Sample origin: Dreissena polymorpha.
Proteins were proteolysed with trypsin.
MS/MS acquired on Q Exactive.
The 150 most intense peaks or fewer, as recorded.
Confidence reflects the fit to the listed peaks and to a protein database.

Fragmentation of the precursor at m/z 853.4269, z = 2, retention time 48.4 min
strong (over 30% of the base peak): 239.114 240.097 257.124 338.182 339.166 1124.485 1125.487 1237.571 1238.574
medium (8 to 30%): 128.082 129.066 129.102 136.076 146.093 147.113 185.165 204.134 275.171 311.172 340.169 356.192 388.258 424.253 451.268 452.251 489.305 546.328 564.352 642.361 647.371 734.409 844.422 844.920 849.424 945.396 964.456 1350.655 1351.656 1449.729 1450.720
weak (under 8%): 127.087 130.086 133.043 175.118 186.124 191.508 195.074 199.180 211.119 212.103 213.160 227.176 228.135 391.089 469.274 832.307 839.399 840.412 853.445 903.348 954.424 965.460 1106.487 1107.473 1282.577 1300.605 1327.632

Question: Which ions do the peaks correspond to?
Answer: 147.113 (y1+), 204.134 (y2+), 275.171 (y3+), 388.258 (y4+), 489.305 (y5+), 546.328 (y6+), 647.371 (y7+), 734.409 (y8+), 849.424 (y9+), 964.456 (y10+), 1124.485 (y11+), 1237.571 (y12+), 1350.655 (y13+), 1449.729 (y14+), 257.124 (b2+), 356.192 (b3+), 469.274 (b4+), 129.102 (y1-H2O+), 130.086 (y1-NH3+), 186.124 (y2-H2O+), 1106.487 (y11-H2O+), 1107.473 (y11-NH3+), 239.114 (b2-H2O+), 240.097 (b2-NH3+), 338.182 (b3-H2O+), 339.166 (b3-NH3+), 451.268 (b4-H2O+), 452.251 (b4-NH3+), 564.352 (b5-H2O+), 839.399 (b7-H2O+), 954.424 (b8-H2O+), 844.422 (parent-H2O++), 129.066 (AG internal), 185.165 (VI-CO internal), 199.180 (II-CO internal), 213.160 (VI internal), 227.176 (II internal), 228.135 (QV internal), 391.089 (C[Carbamidomethyl]DD internal), 133.043 (imm(C(cam))), 340.169 (b3-NH3+ 13C), 844.920 (parent-H2O++ 13C), 965.460 (y10+ 13C), 1125.487 (y11+ 13C), 1238.574 (y12+ 13C), 1351.656 (y13+ 13C), 1450.720 (y14+ 13C)

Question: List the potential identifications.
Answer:
* QQVIIC[Carbamidomethyl]DDSTGTLAGK (near certain, 99%)

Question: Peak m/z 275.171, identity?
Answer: The identity of the m/z 275.171 peak is y3+: the last 3 residues (AGK), charge 1+.

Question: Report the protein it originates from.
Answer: Profilin (DPMN_138957, A0A9D4G4V5), residues 69 to 84.

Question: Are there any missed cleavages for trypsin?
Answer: Count: 0.